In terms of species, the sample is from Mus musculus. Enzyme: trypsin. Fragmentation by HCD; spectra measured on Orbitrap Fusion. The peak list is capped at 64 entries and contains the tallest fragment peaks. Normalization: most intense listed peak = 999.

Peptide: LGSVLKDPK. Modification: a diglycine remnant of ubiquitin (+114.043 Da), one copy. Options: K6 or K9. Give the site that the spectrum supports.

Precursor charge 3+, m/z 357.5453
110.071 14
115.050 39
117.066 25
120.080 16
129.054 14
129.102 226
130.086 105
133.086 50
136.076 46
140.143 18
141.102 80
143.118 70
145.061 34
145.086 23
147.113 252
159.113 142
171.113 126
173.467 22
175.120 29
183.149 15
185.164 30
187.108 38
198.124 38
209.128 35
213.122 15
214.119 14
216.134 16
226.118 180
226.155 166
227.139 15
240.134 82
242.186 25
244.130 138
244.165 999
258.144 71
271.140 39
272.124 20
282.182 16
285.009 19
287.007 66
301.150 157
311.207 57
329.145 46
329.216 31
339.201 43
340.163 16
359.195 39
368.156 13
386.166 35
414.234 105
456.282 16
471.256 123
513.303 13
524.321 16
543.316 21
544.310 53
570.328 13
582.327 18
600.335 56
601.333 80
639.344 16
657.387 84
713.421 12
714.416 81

The position is K6, as in LGSVLK[GG]DPK. Judged by y1 at 147.113, y2 at 244.165 and b7²⁺ at 414.234, the fit is to K6 and not to K9.

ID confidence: 99%
What each peak is:
244.165,y2
147.113,y1
129.102,y1-H2O
226.118,internal GSV-H2O
226.155,y2-H2O
159.113,internal SV-CO
244.130,internal GSV
171.113,b2
471.256,internal LK[GG]D
414.234,b7²⁺
130.086,y1-NH3
240.134,b3-H2O
714.416,y5
601.333,y4
258.144,b3
143.118,a2
339.201,b4-H2O
359.195,y3
187.108,internal SV
145.061,internal GS
117.066,internal GS-CO
227.139,y2-NH3
570.328,internal VLK[GG]D